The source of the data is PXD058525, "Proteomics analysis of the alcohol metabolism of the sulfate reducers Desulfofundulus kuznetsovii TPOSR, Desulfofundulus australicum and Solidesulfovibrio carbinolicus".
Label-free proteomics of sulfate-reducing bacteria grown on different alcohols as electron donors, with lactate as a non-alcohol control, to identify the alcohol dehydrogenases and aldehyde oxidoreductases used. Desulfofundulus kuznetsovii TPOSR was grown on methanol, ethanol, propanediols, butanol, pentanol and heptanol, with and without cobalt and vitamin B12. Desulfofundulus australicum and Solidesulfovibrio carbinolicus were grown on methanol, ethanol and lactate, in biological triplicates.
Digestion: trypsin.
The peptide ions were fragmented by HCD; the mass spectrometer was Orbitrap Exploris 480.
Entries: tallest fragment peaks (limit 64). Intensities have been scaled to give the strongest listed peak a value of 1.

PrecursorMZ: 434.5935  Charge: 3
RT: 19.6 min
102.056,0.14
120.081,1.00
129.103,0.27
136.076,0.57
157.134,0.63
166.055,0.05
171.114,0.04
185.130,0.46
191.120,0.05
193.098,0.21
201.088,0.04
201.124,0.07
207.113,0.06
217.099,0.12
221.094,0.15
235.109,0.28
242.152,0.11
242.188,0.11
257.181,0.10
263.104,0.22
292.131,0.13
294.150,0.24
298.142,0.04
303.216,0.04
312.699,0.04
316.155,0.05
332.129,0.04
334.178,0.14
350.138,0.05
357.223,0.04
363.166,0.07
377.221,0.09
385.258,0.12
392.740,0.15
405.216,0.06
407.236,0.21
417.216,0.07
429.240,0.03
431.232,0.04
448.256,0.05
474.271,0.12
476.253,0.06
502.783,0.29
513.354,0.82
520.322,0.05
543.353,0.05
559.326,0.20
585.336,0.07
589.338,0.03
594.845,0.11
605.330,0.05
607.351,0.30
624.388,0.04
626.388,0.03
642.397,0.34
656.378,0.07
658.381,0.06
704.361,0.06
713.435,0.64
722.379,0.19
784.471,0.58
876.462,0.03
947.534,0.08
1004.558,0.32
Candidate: LALGYAAEPIRK
Match confidence: 99%
Chemical formula: C60H100N16O16
Precursor mass error: +6.4 ppm
Matched intensity: 67%
Cleavages seen: 9 of 11
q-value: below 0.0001
Source protein: Enoyl-[acyl-carrier-protein] reductase [NADH] (C3Y92_12170, A0A4P6HMS4)
Measured neutral mass: 1300.759 Da
Residues whose order the peaks leave open: P9-I10, R11-K12
Labelled peaks:
m/z 303.216: y2
m/z 513.354: y4
m/z 257.181: y4(2+)
m/z 642.397: y5
m/z 713.435: y6
m/z 357.223: y6(2+)
m/z 784.471: y7
m/z 392.740: y7(2+)
m/z 947.534: y8
m/z 474.271: y8(2+)
m/z 1004.558: y9
m/z 502.783: y9(2+)
m/z 559.326: y10(2+)
m/z 594.845: y11(2+)
m/z 185.130: b2
m/z 589.338: b6
m/z 129.103: y1-H2O
m/z 624.388: y5-H2O
m/z 312.699: y5-H2O(2+)
m/z 157.134: a2
m/z 171.114: int. LG
m/z 193.098: int. GY-CO
m/z 201.088: int. AE
m/z 207.113: int. YA-CO
m/z 221.094: int. GY
m/z 235.109: int. YA
m/z 242.152: int. ALG
m/z 292.131: int. GYA
m/z 298.142: int. AEP
m/z 334.178: int. LGY
m/z 363.166: int. GYAA
m/z 405.216: int. ALGY
m/z 102.056: imm(E)
m/z 136.076: imm(Y)
Further peaks fit a co-eluting peptide: FDSIIKM[Oxidation], charge 2, m/z 435.23; its peaks: y1 166.055, b2 263.104, y2 294.150, b3 350.138, y3 407.236, y4 520.322, y5 607.351, y6 722.379